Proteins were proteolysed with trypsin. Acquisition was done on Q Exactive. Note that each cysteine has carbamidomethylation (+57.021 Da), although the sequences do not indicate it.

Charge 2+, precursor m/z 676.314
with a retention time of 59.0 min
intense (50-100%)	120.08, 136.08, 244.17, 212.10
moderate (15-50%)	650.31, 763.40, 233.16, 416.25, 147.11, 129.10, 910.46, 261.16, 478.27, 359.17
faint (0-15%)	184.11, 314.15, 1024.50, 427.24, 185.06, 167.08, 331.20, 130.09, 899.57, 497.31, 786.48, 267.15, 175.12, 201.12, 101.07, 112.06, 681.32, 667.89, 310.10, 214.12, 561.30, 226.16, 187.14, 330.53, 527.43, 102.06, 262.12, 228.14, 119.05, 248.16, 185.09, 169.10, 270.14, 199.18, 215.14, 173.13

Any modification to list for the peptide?
No, there is none to report.

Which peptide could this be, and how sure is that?
DDPNFLGDFSPK
Confidence in the match: 99%
Could also be: -

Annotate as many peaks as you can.
ion	m/z
immonium F	120.08
y1-H2O	129.10
y1-NH3	130.09
y1	147.11
internal SP-H2O	167.08
internal PN-CO	184.11
internal SP	185.09
internal PN	212.10
y2-H2O	226.16
internal FL-CO	233.16
y2	244.17
internal FL	261.16
internal NF	262.12
b3-H2O	310.10
y3	331.20
internal PNF	359.17
y4	478.27
y6	650.31
y7	763.40
y8	910.46
y9	1024.50

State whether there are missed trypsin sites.
No missed cleavages.

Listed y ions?
y1, y2, y3, y4, y6, y7, y8 and y9.